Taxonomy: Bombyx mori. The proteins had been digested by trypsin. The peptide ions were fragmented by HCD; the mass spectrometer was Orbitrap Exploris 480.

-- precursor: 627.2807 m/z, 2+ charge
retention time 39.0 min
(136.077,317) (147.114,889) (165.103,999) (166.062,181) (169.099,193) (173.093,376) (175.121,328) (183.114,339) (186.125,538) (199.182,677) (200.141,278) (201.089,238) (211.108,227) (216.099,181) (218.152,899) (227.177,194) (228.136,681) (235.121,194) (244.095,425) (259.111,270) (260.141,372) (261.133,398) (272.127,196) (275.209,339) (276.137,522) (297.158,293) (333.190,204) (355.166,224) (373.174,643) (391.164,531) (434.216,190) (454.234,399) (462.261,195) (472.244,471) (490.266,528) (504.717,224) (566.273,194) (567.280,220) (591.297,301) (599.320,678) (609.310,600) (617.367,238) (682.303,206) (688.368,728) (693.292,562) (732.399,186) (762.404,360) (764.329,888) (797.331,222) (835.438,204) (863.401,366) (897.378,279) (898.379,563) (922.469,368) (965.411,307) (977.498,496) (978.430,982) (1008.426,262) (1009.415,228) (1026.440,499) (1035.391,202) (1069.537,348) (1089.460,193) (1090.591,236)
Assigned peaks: y1 +K = 147.114, y2 +A = 218.152, y6 = 693.292, y7 +A = 764.329, y8 +V = 863.401, y9 +D = 978.430, b2 +FQ = 276.137, b3 +D = 391.164, y2-H2O = 200.141, y10-NH3 = 1089.460, b2-NH3 = 259.111, int. VAG = 228.136
Leading candidate: FQDVAGC[Carbamidomethyl]EEAK, confident, 99%
Modifications: carbamidomethylation on C7
Precursor error: +5.9 ppm
Share of listed intensity explained: 28%
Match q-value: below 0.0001
Protein's organism: Bombyx mori
Likely co-fragmented peptide: GKFSFPSKDNK [z=2] - b2 = 186.125, y6 = 688.368, y7 = 835.438, y8 = 922.469, y9 = 1069.537